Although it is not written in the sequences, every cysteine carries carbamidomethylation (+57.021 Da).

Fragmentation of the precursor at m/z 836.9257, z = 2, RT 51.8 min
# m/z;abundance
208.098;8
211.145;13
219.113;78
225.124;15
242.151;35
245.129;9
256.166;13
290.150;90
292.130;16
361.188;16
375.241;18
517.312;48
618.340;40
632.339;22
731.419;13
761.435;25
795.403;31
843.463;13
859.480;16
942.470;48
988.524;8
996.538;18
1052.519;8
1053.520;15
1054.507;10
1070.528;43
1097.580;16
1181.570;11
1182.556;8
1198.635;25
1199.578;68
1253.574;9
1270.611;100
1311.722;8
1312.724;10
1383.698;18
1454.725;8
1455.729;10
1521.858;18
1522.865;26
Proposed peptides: {"FAAIAEQFYDTQLR": "99%"}
Modifications: none
Monoisotopic mass: 1671.8257 Da
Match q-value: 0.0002
Protein match: Uncharacterized protein LOC113520269 (LOC113520269, A0ABM3MSH6)
Species: Galleria mellonella
Neutral mass: 1671.837 Da
Order not shown by the fragments: F1-A2, T11-R14
Peak labels: 219.113 = b2 | 242.151 = QL internal | 256.166 = AAI internal | 290.150 = b3 | 517.312 = y4 | 632.339 = y5 | 795.403 = y6 | 942.470 = y7 | 1052.519 = y8-H2O | 1070.528 = y8 | 1181.570 = y9-H2O | 1182.556 = y9-NH3 | 1199.578 = y9 | 1253.574 = y10-NH3 | 1270.611 = y10 | 1383.698 = y11 | 1454.725 = y12 | 1455.729 = y12 M+1

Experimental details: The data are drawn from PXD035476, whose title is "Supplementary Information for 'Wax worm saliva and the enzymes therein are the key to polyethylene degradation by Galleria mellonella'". The sample was sourced from Galleria mellonella. Sample details: material: saliva; time: larva; medium: beeswax. The enzyme used for digestion was trypsin. The peptides were measured on Q Exactive HF.